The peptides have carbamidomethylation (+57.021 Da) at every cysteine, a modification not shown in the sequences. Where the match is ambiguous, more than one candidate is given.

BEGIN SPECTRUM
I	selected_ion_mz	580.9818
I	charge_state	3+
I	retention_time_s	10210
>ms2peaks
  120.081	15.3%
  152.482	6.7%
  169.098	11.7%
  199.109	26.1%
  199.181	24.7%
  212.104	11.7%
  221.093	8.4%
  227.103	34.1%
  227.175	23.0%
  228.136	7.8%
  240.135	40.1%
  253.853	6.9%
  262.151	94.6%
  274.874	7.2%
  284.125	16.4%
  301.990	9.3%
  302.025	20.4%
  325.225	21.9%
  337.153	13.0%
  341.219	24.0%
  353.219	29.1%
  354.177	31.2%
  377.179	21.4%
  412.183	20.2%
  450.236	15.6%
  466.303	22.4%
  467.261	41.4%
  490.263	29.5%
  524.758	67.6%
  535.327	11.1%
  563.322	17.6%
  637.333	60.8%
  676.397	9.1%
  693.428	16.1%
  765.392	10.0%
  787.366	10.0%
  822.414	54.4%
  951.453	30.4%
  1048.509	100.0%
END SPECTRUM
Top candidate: ILNPAAIPEGQFIDSR - almost certain
Modified residues: none; Chemical formula: C78H125N21O24; Calculated mass: 1739.9206 Da; Error: +1.7 ppm; Protein's organism: Homo sapiens; Order taken from the database: P4-I7, S15-R16
Ions assigned:
120.081	F immonium
169.098	int(PA)
199.109	int(PE-CO)
199.181	a2
212.104	int(NP)
227.103	int(PE)
227.175	b2
228.136	int(LN)
240.135	int(PAA)
262.151	y2
284.125	int(PEG)
341.219	b3
353.219	int(PAAI)
354.177	int(NPAA)
377.179	y3
412.183	int(PEGQ)
490.263	y4
524.758	y9++
563.322	b6-NH3
637.333	y5
693.428	b7
765.392	y6
822.414	y7
951.453	y8
1048.509	y9

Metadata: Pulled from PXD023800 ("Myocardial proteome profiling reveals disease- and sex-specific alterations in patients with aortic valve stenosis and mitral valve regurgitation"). Source species: Homo sapiens. The sample: run type: pooled QC; method: Q Exactive HF-X, label-free data-dependent acquisition, unfractionated. Proteolysis: trypsin. Fragmentation type: HCD.